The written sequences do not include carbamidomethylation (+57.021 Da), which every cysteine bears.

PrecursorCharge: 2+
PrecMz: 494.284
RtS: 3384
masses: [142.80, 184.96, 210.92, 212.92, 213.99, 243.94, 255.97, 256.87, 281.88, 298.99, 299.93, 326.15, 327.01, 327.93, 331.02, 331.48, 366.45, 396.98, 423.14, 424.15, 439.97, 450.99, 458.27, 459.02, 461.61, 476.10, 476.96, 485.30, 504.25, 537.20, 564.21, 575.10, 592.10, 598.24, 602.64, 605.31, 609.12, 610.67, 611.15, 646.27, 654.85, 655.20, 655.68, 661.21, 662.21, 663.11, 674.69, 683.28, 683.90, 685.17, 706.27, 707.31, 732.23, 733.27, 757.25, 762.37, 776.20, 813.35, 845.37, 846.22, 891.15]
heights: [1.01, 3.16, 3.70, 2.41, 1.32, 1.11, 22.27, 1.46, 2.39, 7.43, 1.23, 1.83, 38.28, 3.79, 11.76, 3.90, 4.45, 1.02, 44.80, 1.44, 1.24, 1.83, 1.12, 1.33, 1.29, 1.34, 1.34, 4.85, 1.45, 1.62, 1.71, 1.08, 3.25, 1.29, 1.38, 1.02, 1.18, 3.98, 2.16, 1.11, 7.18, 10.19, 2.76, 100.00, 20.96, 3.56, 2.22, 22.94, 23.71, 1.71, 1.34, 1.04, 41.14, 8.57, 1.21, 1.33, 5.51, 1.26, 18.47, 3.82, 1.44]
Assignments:
y5	661.21
y5++	331.02
y6 +A	732.23
y7 +I	845.37
y7++	423.14
b3 +AAI	255.97
b4 +A	327.01
a4	298.99
p-H2O++	485.30
y5 iso1	662.21
y6 iso1	733.27
y7 iso1	846.22
First choice: AAIAPLFER
ID confidence: 99%
Modifications: none
From protein: ABC transporter ATP-binding protein (HLI17_22950, A0A7Y2R8G3)
Protein positions: 111-119

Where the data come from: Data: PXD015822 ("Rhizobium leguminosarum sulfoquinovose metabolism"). The sample was sourced from Rhizobium cf. leguminosarum. Sample details: material: whole cell lysate; treatment: sulfoquinovose. Proteins were subjected to digestion with trypsin. Precursors were fragmented using CID; instrument: LTQ Orbitrap Elite. Low-resolution MS/MS; allow 0.5 m/z on fragment masses.